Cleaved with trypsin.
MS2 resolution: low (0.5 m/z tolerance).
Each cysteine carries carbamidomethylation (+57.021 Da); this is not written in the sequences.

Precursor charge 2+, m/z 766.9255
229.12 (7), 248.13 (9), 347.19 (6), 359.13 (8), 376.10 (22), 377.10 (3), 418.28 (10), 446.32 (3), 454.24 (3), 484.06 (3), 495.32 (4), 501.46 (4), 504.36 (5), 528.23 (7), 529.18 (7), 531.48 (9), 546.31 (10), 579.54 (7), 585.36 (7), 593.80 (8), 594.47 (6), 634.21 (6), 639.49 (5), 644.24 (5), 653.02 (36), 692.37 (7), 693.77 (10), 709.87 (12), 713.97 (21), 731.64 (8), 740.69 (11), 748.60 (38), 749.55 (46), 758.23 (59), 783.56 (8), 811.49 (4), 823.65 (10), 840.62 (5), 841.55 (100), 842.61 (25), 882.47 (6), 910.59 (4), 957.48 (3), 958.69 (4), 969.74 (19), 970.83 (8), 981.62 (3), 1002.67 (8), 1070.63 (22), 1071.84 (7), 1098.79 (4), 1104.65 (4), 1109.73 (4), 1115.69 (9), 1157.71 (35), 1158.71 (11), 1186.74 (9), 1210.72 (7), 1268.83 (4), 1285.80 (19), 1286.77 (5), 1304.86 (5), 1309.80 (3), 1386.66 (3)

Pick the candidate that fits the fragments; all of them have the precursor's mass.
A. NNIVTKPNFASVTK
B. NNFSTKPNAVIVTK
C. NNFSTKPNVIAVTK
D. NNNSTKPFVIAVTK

Result: C, NNFSTKPNVIAVTK.

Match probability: 0.99
Fragment matches: {"229.12": "b2+", "248.13": "y2+", "347.19": "y3+", "359.13": "b3-NH3+", "376.10": "b3+", "377.10": "b3+ isotope", "418.28": "y4+", "446.32": "b4-NH3+", "531.48": "y5+", "546.31": "b5-H2O+", "579.54": "y11++", "653.02": "y12++", "692.37": "b6+", "709.87": "y13++", "758.23": "precursor-H2O++", "823.65": "y8-H2O+", "841.55": "y8+", "842.61": "y8+ isotope", "969.74": "y9+", "970.83": "y9+ isotope", "1002.67": "b9+", "1070.63": "y10+", "1115.69": "b10+", "1157.71": "y11+", "1158.71": "y11+ isotope", "1186.74": "b11+", "1268.83": "b12-NH3+", "1285.80": "b12+", "1304.86": "y12+", "1386.66": "b13+"}